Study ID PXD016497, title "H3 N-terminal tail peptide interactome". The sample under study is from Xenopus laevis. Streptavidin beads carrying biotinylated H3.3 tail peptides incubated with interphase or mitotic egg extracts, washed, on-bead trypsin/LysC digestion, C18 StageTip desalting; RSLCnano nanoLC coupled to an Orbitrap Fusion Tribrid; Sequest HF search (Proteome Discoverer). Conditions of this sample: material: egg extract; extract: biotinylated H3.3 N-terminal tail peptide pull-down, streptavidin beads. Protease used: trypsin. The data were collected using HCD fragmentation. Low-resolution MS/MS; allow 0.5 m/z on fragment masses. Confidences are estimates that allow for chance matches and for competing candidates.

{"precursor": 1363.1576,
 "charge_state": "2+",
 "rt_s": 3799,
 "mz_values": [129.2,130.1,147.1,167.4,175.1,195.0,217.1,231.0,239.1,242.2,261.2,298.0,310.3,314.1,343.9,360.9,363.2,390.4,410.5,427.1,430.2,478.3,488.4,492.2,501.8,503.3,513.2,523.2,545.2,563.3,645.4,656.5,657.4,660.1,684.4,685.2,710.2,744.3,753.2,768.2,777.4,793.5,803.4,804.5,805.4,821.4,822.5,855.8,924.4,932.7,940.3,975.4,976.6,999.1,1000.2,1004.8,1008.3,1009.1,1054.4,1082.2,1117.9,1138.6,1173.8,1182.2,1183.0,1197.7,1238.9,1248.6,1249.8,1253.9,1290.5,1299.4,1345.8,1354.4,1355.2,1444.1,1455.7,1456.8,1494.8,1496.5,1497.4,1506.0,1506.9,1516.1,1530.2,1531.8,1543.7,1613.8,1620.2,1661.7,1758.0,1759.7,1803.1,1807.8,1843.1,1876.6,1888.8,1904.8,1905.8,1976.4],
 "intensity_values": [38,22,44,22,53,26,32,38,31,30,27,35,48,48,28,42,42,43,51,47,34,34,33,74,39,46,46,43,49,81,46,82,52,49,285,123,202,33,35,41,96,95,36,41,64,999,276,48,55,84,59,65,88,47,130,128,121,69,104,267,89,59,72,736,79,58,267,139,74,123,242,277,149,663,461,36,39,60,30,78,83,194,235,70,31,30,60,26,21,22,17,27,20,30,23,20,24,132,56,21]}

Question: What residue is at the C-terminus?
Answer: K, that is, lysine.

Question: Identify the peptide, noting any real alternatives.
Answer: RSGAQAIHPGYGFLSENTEFAELCK
Posterior probability: 0.99

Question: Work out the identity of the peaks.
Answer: 821.4 b8; 1182.2 b22 2+; 1354.4 parent-H2O 2+; 684.4 b7; 822.5 b8 isotope; 1082.2 b20 2+; 710.2 y6; 1904.8 y17; 685.2 b7 isotope; 1054.4 y9; 793.5 a8; 1117.9 b21 2+; 563.3 y5; 492.2 y4; 975.4 b10; 940.3 y8; 1138.6 b11; 1905.8 y17 isotope; 545.2 y5-H2O; 147.1 y1; 363.2 y3; 804.5 b8-NH3; 1455.7 b14; 803.4 b8-H2O; 1807.8 y16; 1758.0 a17

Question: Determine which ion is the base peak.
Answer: The annotation at m/z 821.4 is b8, which stands for the first 8 residues (RSGAQAIH), charge 1+.

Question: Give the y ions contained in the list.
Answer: y1, y3, y4, y5, y6, y8, y9, y16 and y17.